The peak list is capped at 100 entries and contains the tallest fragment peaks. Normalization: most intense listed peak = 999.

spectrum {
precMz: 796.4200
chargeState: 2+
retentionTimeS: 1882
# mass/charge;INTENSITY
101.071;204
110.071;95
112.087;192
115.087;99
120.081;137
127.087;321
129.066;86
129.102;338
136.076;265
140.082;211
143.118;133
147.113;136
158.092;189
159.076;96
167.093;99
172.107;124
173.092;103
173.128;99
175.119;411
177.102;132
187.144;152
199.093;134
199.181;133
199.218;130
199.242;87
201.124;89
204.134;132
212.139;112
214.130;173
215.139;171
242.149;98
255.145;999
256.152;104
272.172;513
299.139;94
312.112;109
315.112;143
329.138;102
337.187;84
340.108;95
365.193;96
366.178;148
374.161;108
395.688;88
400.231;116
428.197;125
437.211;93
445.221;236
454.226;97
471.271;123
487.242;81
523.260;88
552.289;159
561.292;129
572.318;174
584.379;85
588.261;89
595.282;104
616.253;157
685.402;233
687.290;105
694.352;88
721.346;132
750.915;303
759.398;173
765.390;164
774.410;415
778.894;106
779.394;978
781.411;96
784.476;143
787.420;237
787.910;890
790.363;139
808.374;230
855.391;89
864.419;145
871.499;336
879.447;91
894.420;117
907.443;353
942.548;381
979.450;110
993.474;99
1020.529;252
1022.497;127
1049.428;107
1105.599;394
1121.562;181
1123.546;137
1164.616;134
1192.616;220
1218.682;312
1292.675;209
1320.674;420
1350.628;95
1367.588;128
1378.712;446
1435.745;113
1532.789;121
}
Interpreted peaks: 101.071 (imm Q), 112.087 (imm R-NH3), 136.076 (imm Y), 158.092 (y1-NH3), 159.076 (internal-AS), 173.092 (internal-TA), 175.119 (y1), 187.144 (internal-LT-CO), 214.130 (b1), 215.139 (internal-LT), 255.145 (y2-NH3), 272.172 (y2), 374.161 (b2), 395.688 (b6-H2O^2), 400.231 (y3), 445.221 (b7-H2O^2), 454.226 (b7^2), 471.271 (y4), 487.242 (b3), 552.289 (b9-H2O^2), 561.292 (b9^2), 572.318 (y5), 685.402 (y6), 721.346 (b5), 784.476 (y7), 787.420 (precursor-H2O^2), 787.910 (precursor-NH3^2), 790.363 (b6-H2O), 808.374 (b6), 871.499 (y8), 879.447 (a7), 907.443 (b7), 942.548 (y9), 1020.529 (b8), 1105.599 (y10), 1164.616 (a10), 1192.616 (b10), 1218.682 (y11), 1292.675 (a11), 1320.674 (b11), 1378.712 (y12)
Proposed sequence: (cam)-RC(cam)LYASVLTAQPR - strong, 90%
PTMs: carbamidomethylation on the N-terminus and carbamidomethylation on C2
Error: -2.9 ppm
Backbone bonds with an ion: 12 of 12
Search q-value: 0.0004
Source protein: Elongation factor 2 (EEF2, A0A3Q2IB08)
Residues: 727-739
Taxon: Equus caballus
Residues whose order the peaks leave open: none

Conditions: Sample origin: Equus caballus. Sample details: material: embryo (conceptus). Digest: trypsin. Fragmentation by HCD; spectra measured on Q Exactive HF.